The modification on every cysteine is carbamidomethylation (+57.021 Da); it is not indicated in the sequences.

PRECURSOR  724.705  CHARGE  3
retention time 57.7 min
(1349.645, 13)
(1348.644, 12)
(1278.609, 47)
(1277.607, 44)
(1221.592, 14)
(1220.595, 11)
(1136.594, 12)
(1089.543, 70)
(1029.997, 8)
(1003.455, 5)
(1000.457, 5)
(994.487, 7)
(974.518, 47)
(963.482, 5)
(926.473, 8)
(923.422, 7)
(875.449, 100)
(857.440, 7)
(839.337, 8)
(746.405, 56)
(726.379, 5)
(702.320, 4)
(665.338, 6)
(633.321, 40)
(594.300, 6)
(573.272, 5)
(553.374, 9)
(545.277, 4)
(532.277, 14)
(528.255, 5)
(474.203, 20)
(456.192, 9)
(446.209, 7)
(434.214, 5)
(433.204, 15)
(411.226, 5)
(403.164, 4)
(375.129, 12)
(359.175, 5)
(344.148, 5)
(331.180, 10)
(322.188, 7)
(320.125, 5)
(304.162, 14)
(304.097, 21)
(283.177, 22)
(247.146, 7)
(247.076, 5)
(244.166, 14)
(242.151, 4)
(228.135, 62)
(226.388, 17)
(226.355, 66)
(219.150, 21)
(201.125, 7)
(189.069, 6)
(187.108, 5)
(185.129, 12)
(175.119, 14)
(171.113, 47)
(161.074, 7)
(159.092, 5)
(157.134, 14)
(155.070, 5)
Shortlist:
* IAGANCAHQLPIAEAMLTYK: 0.50
Fragment assignments: a2 = 157.134 | b2 = 185.129 | b3 = 242.151 | y3 = 411.226 | y6 = 726.379 | b9 = 923.422 | y8 = 926.473 | y18(2+) = 994.487 | y19(2+) = 1029.997 | y10 = 1136.594

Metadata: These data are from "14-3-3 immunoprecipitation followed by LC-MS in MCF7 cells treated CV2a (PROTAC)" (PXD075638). The sample originates from Homo sapiens. Pan-14-3-3 antibody immunoprecipitation from 1 mg lysate on protein A/G magnetic beads, on-bead trypsin digestion, C18 desalting; nanoLC C18 50 cm, 68 min gradient, Orbitrap Exploris 480, DDA HCD positive mode. The sample: strain: MCF7; material: cells; extract: pan-14-3-3 immunoprecipitation. Digested with trypsin. Mass spectrometer: Orbitrap Exploris 480. Fragmentation method: HCD.